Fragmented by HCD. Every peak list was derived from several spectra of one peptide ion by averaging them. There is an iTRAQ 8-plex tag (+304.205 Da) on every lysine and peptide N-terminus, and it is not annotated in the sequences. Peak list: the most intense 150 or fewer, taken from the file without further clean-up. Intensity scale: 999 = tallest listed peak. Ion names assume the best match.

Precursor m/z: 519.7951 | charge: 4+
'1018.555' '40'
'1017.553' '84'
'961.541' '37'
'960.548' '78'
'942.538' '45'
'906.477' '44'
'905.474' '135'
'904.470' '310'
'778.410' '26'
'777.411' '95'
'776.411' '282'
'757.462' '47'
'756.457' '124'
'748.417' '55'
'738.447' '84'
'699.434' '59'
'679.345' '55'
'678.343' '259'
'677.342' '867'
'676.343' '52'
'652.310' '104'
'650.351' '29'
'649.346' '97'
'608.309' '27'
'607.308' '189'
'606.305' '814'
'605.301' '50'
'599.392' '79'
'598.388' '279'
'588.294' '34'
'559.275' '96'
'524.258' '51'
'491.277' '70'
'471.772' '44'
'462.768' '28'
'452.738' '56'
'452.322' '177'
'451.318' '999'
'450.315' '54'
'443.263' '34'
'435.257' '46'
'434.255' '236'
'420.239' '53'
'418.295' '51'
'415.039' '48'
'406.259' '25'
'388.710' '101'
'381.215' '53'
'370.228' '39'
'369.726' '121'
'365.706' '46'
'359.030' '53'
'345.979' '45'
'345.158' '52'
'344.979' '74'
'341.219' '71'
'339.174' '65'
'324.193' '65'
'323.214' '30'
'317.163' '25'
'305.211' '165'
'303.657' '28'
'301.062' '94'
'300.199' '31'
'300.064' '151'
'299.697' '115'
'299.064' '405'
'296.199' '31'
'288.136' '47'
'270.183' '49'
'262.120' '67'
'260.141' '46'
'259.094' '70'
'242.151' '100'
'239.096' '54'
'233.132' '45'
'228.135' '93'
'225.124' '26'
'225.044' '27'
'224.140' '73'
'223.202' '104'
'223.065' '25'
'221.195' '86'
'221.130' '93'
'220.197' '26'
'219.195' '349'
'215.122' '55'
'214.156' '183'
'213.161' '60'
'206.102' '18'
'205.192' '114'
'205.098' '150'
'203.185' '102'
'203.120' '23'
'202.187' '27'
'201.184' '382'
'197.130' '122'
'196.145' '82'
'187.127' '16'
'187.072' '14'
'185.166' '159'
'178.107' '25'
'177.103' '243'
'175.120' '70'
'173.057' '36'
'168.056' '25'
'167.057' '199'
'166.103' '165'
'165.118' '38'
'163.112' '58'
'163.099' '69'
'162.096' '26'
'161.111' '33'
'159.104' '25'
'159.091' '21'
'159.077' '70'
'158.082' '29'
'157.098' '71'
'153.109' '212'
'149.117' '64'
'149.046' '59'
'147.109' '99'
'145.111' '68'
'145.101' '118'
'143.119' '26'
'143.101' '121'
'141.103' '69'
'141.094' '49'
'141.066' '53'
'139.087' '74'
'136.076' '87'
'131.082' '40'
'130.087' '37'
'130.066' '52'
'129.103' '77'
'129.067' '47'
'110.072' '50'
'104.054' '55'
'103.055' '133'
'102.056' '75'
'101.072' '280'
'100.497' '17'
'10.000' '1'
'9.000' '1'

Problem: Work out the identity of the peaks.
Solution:
451.318: y1
598.388: y2
299.697: y2 2+
699.434: y3
756.457: y4
960.548: y6
434.255: b1
491.277: b2
606.305: b3
677.342: b4
776.411: b5
904.470: b6
1017.553: b7
341.219: y3-H2O 2+
738.447: y4-H2O
369.726: y4-H2O 2+
443.263: y5-H2O 2+
942.538: y6-H2O
471.772: y6-H2O 2+
588.294: b3-H2O
406.259: a1
649.346: a4
748.417: a5
262.120: internal GFG
270.183: internal LVG
101.072: imm(Q)
102.056: imm(E)
305.211: whole tag
300.199: y2 2+ isotope
370.228: y4-H2O 2+ isotope
435.257: b1 isotope
452.322: y1 isotope
599.392: y2 isotope
607.308: b3 isotope
608.309: b3 2nd isotope
650.351: a4 isotope
678.343: b4 isotope
679.345: b4 2nd isotope
757.462: y4 isotope
777.411: b5 isotope
778.410: b5 2nd isotope
905.474: b6 isotope
906.477: b6 2nd isotope
961.541: y6 isotope
1018.555: b7 isotope

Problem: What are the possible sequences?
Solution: EGDAVQLVGFGTFK 0.99

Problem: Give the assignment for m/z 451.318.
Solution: m/z: 451.318 | Ion: y1 | Description: the last residue (K), charge 1+

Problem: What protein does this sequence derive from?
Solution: DNA-binding protein HU-alpha (hupA, P0ACF0), residues 38 to 51.